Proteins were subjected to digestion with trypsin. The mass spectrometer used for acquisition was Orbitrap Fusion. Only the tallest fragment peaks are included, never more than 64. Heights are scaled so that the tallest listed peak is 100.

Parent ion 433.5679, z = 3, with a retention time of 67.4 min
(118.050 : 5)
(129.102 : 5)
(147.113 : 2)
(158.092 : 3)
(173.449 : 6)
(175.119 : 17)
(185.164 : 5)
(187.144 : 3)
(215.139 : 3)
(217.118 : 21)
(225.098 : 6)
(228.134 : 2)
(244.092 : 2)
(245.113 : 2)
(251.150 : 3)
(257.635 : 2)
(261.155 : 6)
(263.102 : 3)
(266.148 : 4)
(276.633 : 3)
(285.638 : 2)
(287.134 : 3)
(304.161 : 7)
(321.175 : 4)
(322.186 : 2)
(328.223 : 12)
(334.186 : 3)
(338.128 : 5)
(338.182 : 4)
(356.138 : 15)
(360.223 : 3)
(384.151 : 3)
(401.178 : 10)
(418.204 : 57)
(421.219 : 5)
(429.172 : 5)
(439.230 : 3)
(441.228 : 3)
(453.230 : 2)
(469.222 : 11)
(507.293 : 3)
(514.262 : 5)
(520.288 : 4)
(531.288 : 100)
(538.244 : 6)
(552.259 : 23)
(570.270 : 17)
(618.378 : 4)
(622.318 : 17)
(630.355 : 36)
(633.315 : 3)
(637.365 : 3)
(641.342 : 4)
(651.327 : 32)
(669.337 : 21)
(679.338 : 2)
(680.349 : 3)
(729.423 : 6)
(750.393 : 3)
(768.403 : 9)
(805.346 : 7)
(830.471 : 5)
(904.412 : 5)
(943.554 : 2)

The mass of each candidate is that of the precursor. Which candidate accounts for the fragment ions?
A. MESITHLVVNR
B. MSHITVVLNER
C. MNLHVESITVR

Option B, MSHITVVLNER. Matched b and y ion counts: 1 for A, 15 for B and 1 for C.

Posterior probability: 0.99
Marked peaks: 158.092: y1-NH3, 175.119: y1, 187.144: int. IT-CO, 215.139: int. IT, 225.098: int. SH, 228.134: int. LN, 244.092: int. NE, 251.150: int. HI, 257.635: y4-NH3^2, 266.148: y4^2, 276.633: b5-H2O^2, 285.638: b5^2, 287.134: y2-NH3, 304.161: y2, 338.128: b3-H2O, 338.182: int. SHI, 356.138: b3, 401.178: y3-NH3, 418.204: y3, 439.230: int. SHIT, 441.228: a4, 469.222: b4, 514.262: y4-NH3, 531.288: y4, 552.259: b5-H2O, 570.270: b5, 630.355: y5, 641.342: a6, 651.327: b6-H2O, 669.337: b6, 729.423: y6, 750.393: b7-H2O, 768.403: b7, 830.471: y7, 943.554: y8